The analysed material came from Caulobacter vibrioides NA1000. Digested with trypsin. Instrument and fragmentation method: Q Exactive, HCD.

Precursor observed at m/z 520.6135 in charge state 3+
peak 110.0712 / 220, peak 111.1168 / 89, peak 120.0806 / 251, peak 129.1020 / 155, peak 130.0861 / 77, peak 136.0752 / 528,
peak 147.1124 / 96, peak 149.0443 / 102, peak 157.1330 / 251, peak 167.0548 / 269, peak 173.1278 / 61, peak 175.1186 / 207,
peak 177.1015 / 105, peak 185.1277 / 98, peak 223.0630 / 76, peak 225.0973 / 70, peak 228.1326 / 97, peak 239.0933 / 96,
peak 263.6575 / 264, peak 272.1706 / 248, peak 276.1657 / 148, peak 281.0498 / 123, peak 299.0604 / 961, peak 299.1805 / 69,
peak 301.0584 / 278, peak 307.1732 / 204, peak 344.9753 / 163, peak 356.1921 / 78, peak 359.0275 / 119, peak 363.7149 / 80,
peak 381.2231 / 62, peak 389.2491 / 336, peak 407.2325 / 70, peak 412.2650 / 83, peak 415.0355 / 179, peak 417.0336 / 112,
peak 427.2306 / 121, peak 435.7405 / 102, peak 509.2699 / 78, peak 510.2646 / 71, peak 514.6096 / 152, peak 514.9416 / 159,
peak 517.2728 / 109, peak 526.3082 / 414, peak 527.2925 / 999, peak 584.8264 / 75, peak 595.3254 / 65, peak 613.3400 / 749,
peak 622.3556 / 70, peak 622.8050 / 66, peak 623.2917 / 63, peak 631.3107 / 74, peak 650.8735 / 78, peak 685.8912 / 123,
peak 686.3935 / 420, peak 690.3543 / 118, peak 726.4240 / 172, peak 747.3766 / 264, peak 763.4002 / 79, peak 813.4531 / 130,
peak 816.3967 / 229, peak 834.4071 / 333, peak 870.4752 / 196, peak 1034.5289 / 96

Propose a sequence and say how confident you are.
RAALDYGSLSHLTR - firm, 99%

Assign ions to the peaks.
b5 (527.2925); y5 (613.3400); imm. Y (136.0752); y4 (526.3082); y3 (389.2491); b8 (834.4071); b7 (747.3766); y4^2 (263.6575); int(AL-CO) (157.1330); b8-H2O (816.3967); imm. H (110.0712); y1 (175.1186); y5^2 (307.1732); y8 (870.4752); y6 (726.4240); prec-NH3^3 (514.9416); prec-H2O^3 (514.6096); y2 (276.1657); y7 (813.4531); y8-NH3^2 (427.2306); b6 (690.3543); y9^2 (517.2728); y8^2 (435.7405); int(AL) (185.1277); b10 (1034.5289); b4 (412.2650); y6^2 (363.7149); b5-NH3 (510.2646); y7^2 (407.2325); int(SH) (225.0973); b3 (299.1805); y5-H2O (595.3254)

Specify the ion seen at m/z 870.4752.
The peak at m/z 870.4752 is assigned to y8, which represents the last 8 residues (GSLSHLTR), charge 1+.

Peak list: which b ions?
b3, b4, b5, b6, b7, b8 and b10.

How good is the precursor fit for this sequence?
The calculated m/z is 520.6145, so the error is -1.9 ppm.

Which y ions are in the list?
y1, y2, y3, y4, y5, y6, y7, y8 and y9.